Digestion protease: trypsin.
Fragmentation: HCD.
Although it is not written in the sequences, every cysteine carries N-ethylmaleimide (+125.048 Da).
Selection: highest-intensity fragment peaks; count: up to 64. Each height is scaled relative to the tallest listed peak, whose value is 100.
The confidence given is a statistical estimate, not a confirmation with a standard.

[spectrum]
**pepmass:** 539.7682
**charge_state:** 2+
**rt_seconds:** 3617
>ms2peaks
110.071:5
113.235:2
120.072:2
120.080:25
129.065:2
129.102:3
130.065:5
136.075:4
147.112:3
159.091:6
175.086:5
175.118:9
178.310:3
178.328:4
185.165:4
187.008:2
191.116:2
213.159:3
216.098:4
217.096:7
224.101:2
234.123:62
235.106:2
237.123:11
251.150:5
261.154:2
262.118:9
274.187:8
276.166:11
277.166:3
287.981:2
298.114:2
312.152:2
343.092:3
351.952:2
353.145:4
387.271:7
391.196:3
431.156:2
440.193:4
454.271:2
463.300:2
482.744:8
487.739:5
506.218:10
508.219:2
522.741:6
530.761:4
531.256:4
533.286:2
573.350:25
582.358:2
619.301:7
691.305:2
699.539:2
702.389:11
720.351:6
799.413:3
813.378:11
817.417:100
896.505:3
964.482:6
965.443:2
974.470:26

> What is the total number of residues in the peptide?
The peptide is 8 residues long.

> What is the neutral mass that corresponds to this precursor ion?
By the relation M = (m/z − 1.00728) × 2, M is 1077.522 Da.

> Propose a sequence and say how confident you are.
NFDEWIVR (secure, 99%)

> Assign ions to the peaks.
imm. F at 120.080, imm. W at 159.091, y1 at 175.118, internal-IV-CO at 185.165, internal-IV at 213.159, a2 at 234.123, b2 at 262.118, y2 at 274.187, y3 at 387.271, internal-DEW at 431.156, y7++ at 482.744, p-H2O++ at 530.761, p-NH3++ at 531.256, y4 at 573.350, y5 at 702.389, y6-H2O at 799.413, y6 at 817.417, y7 at 964.482

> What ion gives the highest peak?
The peak at m/z 817.417 is assigned to y6, which represents the last 6 residues (DEWIVR), charge 1+.

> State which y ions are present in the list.
y1, y2, y3, y4, y5, y6 and y7.

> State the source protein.
Amine oxidase domain-containing protein (AAT19DRAFT_10370, A0A2T0A0I1, Rhodotorula toruloides), residues 143 to 150; it is shared, with other genes numbering 3.